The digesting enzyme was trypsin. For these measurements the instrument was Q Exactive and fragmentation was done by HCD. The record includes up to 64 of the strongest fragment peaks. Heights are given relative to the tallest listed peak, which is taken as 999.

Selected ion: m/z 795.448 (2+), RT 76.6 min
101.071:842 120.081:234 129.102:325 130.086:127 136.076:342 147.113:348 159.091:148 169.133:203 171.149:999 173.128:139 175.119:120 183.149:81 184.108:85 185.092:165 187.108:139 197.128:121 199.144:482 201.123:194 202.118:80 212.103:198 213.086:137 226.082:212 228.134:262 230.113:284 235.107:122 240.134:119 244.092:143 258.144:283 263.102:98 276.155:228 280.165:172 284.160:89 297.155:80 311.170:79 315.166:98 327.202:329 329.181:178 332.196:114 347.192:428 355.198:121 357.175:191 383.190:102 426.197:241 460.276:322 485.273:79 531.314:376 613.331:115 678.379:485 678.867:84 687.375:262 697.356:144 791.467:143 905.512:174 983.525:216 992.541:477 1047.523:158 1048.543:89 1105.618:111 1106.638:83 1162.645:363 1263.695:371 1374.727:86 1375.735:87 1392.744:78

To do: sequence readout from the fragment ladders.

Charge 2+ and m/z 795.448 put the neutral mass of the precursor at 1588.881 Da.

We read the y series from the C-terminus, starting from water plus a proton (19.018):
y1 147.113: +128.095 = K
y2 276.155: +129.042 = E
y3 347.192: +71.037 = A
y4 460.276: +113.084 = L/I
y5 531.314: +71.038 = A
y6 678.379: +147.065 = F
y7 791.467: +113.088 = L/I
y8 905.512: +114.045 = N
y9 992.541: +87.029 = S
y10 1105.618: +113.077 = L/I
y11 1162.645: +57.027 = G
y12 1263.695: +101.050 = T
Delta mass, final y ion to intact peptide (MH+): 326.19 = residues not identified by this step

b ladder (N-terminus first), start = proton (1.007):
b2 199.144: +198.137 = perhaps V + V
b3 327.202: +128.058 = Q
b5 485.273: +158.071 = a gap consistent with A + S, or G + T

Sequence with mass gaps: {198.137}QTGLSNLFALAEK. Mass does not tell L from I, so L stands for either.

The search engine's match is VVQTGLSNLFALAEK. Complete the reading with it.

VV accounts for the 198.137 gap (calc. 198.137).
Its calculated mass is 1588.882 Da, and the precursor gives 1588.881.

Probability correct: 99%
Labelled peaks: a2 171.149, imm Q 101.071, y6 678.379, b2 199.144, y9 992.541, y3 347.192, y5 531.314, y12 1263.695, y11 1162.645, y1 147.113, b3 327.202, y1-H2O 129.102, y4 460.276, int QT 230.113, y2-H2O 258.144, y13-H2O^2 687.375, int VQ 228.134, imm F 120.081, y2 276.155, int QT-H2O 212.103, int LS 201.123, y3-H2O 329.181, y8 905.512, y7 791.467, int LS-CO 173.128, y1-NH3 130.086, int LFA 332.196, y10 1105.618, int LSN 315.166, y13-NH3 13C 1375.735, y13-NH3 1374.727, int LSN-H2O 297.155, int QT-CO 202.118, b5 485.273